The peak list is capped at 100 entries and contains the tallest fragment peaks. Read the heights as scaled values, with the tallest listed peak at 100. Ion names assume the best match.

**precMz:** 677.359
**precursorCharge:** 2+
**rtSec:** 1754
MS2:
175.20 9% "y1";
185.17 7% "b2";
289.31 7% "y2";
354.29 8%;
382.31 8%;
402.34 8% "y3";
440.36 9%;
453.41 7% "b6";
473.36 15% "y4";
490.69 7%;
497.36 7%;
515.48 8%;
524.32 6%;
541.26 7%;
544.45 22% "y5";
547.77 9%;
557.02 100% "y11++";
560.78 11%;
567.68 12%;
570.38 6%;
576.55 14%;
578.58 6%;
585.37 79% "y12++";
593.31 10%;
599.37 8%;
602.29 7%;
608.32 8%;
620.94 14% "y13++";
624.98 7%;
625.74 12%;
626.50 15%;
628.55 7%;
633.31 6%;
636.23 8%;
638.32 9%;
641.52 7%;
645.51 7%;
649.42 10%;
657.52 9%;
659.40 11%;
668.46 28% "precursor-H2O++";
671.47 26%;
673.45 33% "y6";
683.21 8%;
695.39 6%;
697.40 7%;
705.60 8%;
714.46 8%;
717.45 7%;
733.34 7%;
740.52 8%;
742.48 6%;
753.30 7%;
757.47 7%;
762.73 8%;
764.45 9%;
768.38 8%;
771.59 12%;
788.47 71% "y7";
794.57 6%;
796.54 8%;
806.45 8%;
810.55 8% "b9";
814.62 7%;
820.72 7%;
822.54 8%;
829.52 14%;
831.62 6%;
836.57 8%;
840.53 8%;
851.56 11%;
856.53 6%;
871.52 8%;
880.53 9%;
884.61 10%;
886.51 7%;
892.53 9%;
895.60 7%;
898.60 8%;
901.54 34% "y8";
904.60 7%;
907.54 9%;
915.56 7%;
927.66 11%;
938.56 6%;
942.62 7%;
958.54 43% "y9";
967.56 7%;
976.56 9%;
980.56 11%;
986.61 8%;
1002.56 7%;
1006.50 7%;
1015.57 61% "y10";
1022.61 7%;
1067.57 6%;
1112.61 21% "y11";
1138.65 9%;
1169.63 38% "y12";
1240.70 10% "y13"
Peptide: LAGPGGLDEAAINR
Probability: 99%
PTMs: none; Formula: C57H96N18O20; Theoretical neutral mass: 1352.7048 Da; Bond coverage: 13 of 13; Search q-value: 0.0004; Measured neutral mass: 1352.703 Da

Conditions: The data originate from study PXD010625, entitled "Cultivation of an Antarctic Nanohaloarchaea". Experimental condition: run type: fraction series; organism: Candidatus Nanohaloarchaeum antarcticus with Halorubrum lacusprofundi (enrichment co-culture); material: cells (whole cell protein extract); extract: SDS-PAGE gel slice, in-gel trypsin digest; fraction: gel slice below 52 kDa. The peptides come from proteins digested with trypsin. Analysis was carried out on Orbitrap Fusion Lumos. Expect fragment mass errors of up to 0.5 m/z.